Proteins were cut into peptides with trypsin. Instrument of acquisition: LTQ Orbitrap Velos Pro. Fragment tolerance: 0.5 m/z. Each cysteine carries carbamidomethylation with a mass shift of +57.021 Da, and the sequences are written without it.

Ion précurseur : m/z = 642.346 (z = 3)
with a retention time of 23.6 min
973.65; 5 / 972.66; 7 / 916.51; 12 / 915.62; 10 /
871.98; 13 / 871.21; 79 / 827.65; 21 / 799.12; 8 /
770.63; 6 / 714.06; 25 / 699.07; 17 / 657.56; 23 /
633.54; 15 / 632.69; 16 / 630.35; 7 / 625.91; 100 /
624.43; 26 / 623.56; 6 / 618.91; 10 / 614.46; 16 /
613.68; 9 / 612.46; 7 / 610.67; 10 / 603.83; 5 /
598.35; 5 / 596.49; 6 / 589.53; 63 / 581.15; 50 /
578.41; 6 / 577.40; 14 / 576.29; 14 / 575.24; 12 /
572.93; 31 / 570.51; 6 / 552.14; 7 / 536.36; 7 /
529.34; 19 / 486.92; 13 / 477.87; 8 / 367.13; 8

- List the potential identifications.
  1) ALSGGLISSGKPGRDPEAGR: high

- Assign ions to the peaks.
  529.34  y5
570.51  y11 2+
613.68  y12 2+
657.56  y13 2+
714.06  y14 2+
770.63  y15 2+
799.12  y16 2+
827.65  y17 2+
552.14  y17 3+
871.21  y18 2+
581.15  y18 3+
618.91  y19 3+
612.46  b7
699.07  b15 2+

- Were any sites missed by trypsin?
  Uncut after R14; total 1.

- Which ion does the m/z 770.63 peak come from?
  mz=770.63; ion=y15 2+; description=the last 15 residues (LISSGKPGRDPEAGR), charge 2+

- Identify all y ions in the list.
  y5, y11, y12, y13, y14, y15, y16, y17, y18 and y19.

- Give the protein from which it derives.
  Lipase LIPE (lipE, A0A655BGQ6), residues 378 to 397 (not unique: other genes encoding it, 2).